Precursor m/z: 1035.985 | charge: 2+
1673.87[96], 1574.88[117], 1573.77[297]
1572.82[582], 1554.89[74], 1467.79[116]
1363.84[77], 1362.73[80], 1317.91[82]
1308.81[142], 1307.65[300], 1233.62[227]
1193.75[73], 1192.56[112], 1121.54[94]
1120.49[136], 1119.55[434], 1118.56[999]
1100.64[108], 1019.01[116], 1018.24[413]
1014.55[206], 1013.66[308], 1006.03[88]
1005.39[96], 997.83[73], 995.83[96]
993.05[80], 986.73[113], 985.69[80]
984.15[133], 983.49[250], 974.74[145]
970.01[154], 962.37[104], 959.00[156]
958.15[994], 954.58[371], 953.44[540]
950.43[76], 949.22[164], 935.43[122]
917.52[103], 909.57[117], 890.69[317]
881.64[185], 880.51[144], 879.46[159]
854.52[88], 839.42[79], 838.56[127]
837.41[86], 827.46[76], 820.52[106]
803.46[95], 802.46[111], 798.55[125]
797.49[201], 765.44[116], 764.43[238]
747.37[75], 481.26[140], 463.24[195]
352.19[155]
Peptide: VGPGSTPLEDPAADQKSEWS (prob. 99%)
Mods: none; Elemental formula: C89H135N23O34; Bond coverage: 12 of 19; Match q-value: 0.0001; From protein: Uncharacterized protein (Tb07.13M20.300, Q57YB5); Organism: Trypanosoma brucei; Observed mass: 2069.955 Da; Order taken from the database: G4-S5, P7-L8, P11-A13, Q15-E18
Ion assignments: y6 at 764.43 | y7 +D at 879.46 | y10 +PAA at 1118.56 | y11 +D at 1233.62 | y12 +E at 1362.73 | y14 +PL at 1572.82 | y15 +T at 1673.87 | y15^2 at 837.41 | y17^2 +GS at 909.57 | y18^2 +P at 958.15 | y19^2 +G at 986.73 | b9 at 838.56 | b10 +D at 953.44 | b13 +PAA at 1192.56 | b14 +D at 1307.65 | b18^2 at 890.69 | b19^2 +W at 983.49 | y6-NH3 at 747.37 | y10-H2O at 1100.64 | y14-H2O at 1554.89 | b6-H2O at 481.26 | b9-H2O at 820.52 | b10-H2O at 935.43 | y6 13C at 765.44 | b9 13C at 839.42 | b10 13C at 954.58 | y10 13C at 1119.55 | b13 13C at 1193.75 | b14 13C at 1308.81 | y12 13C at 1363.84 | y14 13C at 1573.77

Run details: organism=Trypanosoma brucei brucei TREU927. Conditions of this sample: strain: TREU927; material: affinity-purified mitoribosomal small subunit assembly intermediate. The proteins had been digested by trypsin. The measurements were made on LTQ Orbitrap Elite. Low-resolution MS/MS; allow 0.5 m/z on fragment masses.